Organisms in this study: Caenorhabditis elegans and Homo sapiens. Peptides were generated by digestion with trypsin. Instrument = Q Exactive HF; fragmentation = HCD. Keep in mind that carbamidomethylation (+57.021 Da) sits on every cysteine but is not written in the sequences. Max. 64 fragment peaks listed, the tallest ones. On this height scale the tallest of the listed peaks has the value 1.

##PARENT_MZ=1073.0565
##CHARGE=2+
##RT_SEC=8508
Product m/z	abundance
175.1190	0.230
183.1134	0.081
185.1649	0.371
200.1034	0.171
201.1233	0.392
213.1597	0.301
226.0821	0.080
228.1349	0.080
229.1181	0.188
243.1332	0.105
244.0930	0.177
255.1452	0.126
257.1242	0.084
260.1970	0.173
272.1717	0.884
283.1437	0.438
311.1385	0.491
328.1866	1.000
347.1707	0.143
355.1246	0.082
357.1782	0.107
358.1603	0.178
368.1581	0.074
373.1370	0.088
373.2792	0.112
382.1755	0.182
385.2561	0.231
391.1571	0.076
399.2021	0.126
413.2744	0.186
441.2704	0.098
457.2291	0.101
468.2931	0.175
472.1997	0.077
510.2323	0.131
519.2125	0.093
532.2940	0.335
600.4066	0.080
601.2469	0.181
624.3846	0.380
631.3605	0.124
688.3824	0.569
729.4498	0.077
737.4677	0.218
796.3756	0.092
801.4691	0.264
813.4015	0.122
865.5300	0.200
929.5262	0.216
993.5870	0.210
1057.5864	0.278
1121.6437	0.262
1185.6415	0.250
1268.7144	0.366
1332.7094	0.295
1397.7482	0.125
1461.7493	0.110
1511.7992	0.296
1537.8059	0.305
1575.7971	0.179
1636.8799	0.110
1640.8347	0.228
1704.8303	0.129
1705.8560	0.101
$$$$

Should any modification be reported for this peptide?
Yes, it is modified: oxidation on M15.

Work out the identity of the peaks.
y1 at 175.1190; a2 at 185.1649; int DI-CO at 201.1233; b2 at 213.1597; int EN-H2O at 226.0821; int DI at 229.1181; int IE at 243.1332; int EN at 244.0930; y2-NH3 at 255.1452; int QQ at 257.1242; y2 at 272.1717; b3 at 328.1866; int ENE-H2O at 355.1246; int IEN at 357.1782; int DIE at 358.1603; int ENE at 373.1370; y3 at 385.2561; a4 at 413.2744; b4 at 441.2704; int VDIE at 457.2291; y4-CH4SO at 468.2931; y4 at 532.2940; y6-CH4SO at 624.3846; y5 at 631.3605; y6 at 688.3824; y7-CH4SO at 737.4677; b7-NH3 at 796.3756; y7 at 801.4691; b7 at 813.4015; y8-CH4SO at 865.5300; y8 at 929.5262; y9-CH4SO at 993.5870; y9 at 1057.5864; y10-CH4SO at 1121.6437; y10 at 1185.6415; y11-CH4SO at 1268.7144; y11 at 1332.7094; y12-CH4SO at 1397.7482; y12 at 1461.7493; y13-CH4SO at 1511.7992; y13 at 1575.7971; y14-CH4SO at 1640.8347; y14 at 1704.8303

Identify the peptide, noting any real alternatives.
LVDIENEFQQQLGVM(ox)IPR [near certain]

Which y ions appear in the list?
y1, y2, y3, y4, y5, y6, y7, y8, y9, y10, y11, y12, y13 and y14.

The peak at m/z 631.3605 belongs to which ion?
The peak at m/z 631.3605 belongs to y5, i.e. the last 5 residues (VMIPR), charge 1+.

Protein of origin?
GB1/RHD3-type G domain-containing protein (atln-1, Q9BMU4, Caenorhabditis elegans), residues 297 to 314.

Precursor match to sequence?
A theoretical m/z of 1073.0541 puts the error at +2.3 ppm.